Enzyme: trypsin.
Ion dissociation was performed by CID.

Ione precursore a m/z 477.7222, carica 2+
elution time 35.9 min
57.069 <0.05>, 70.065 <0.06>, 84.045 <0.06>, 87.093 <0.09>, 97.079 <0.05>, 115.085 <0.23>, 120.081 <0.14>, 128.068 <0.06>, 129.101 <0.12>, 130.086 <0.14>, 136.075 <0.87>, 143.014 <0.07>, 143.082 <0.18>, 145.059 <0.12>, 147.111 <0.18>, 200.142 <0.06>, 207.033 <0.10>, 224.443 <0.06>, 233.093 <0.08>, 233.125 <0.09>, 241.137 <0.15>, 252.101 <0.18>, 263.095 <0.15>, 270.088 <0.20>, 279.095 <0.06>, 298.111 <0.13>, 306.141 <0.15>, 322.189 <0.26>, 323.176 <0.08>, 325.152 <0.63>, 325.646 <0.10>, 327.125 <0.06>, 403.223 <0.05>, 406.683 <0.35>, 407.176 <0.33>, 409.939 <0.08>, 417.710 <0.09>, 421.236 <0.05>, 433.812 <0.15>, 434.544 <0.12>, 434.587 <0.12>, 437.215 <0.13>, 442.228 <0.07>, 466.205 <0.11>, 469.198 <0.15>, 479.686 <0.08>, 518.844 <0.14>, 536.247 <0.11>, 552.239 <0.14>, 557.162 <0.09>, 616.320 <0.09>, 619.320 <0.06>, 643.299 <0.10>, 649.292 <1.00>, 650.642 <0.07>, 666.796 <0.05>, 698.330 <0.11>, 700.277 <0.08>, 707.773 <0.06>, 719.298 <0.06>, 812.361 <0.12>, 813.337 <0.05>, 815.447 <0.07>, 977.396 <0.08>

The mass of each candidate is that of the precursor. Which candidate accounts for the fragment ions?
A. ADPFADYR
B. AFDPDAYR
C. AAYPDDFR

(C)

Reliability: 0.99
Matched peaks:
70.07: Imm-P
115.09: a2+
120.08: Imm-F
136.08: Imm-Y
143.08: b2+
306.14: b3+
322.19: y2+
325.15: y5++
406.68: y6++
437.22: y3+
469.20: p-NH3++
552.24: y4+
649.29: y5+
812.36: y6+